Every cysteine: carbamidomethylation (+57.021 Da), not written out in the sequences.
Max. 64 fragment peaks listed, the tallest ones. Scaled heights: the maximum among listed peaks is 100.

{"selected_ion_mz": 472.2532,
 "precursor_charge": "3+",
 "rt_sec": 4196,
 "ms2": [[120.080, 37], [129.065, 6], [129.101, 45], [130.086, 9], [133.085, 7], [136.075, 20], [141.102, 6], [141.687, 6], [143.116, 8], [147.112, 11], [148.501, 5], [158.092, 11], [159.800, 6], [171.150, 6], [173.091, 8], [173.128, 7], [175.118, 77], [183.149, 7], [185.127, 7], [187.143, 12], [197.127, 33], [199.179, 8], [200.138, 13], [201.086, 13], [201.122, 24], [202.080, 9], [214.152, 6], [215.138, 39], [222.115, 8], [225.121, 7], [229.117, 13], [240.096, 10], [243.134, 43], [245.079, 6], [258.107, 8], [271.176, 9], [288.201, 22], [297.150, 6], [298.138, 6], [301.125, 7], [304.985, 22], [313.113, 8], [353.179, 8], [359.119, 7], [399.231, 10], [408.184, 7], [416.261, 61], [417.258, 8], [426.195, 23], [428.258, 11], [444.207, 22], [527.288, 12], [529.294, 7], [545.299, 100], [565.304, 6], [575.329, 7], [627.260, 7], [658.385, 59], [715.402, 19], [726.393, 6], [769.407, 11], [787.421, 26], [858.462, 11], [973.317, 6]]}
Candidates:
  LENSLAELEQLR (99%)
Modifications: none
Formula: C60H103N17O22
Theoretical neutral mass: 1413.7464 Da
Mass error: -6.1 ppm
Share of listed intensity explained: 59%
Bond coverage: 9 of 11
From protein: Nucleoprotein TPR (Tpr, F6ZDS4)
Order taken from the database: L1-E2, N3-S4
Ions assigned:
m/z 158.092: y(1)-NH3
m/z 173.091: internal-AE-CO
m/z 173.128: internal-SL-CO
m/z 175.118: y(1)
m/z 185.127: internal-LA
m/z 201.086: internal-AE
m/z 201.122: internal-SL
m/z 202.080: internal-NS
m/z 215.138: a(2)
m/z 225.121: b(2)-H2O
m/z 240.096: internal-EQ-H2O
m/z 243.134: b(2)
m/z 258.107: internal-EQ
m/z 271.176: y(2)-NH3
m/z 288.201: y(2)
m/z 399.231: y(3)-NH3
m/z 416.261: y(3)
m/z 426.195: b(4)-H2O
m/z 444.207: b(4)
m/z 527.288: y(4)-H2O
m/z 545.299: y(4)
m/z 658.385: y(5)
m/z 787.421: y(6)
m/z 858.462: y(7)

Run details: Sample source (organism): Mus musculus. Experimental condition: material: male germ cells; fraction: fraction 1. Protease used: trypsin. Mass spectrometer: Q Exactive HF. Fragmentation method: HCD.